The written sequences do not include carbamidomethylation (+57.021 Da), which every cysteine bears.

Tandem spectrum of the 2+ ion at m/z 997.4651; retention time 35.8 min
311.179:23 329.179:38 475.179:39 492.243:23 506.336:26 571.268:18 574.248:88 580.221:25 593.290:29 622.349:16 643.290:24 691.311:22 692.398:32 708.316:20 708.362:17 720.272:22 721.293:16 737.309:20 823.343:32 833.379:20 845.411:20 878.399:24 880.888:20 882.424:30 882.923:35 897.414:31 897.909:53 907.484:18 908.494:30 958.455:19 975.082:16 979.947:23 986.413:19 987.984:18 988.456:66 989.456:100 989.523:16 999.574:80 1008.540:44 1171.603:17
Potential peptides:
#1 LSQYTEDYSNTADFIVK - 90%
PTMs: none
Theoretical neutral mass: 1992.9317 Da
Explained intensity: 27%
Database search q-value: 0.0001
Order not shown by the fragments: L1-S2, E6-S9, N10-T11, A12-D13, F14-K17
Assignments: 329.179 is b3+; 492.243 is b4+; 506.336 is y4+; 593.290 is b5+; 692.398 is y6+; 833.379 is y14++; 897.414 is y15++; 897.909 is y15++ iso1; 907.484 is y8+; 988.456 is precursor-H2O++

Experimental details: Organism of origin: Flavobacterium sp. F52. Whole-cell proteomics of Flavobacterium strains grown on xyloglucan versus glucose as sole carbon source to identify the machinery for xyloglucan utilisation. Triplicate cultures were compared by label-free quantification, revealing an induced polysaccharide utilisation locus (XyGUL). Conditions of this sample: material: whole cells; medium: minimal A medium with glucose. Protease: trypsin. The data come from Orbitrap Fusion.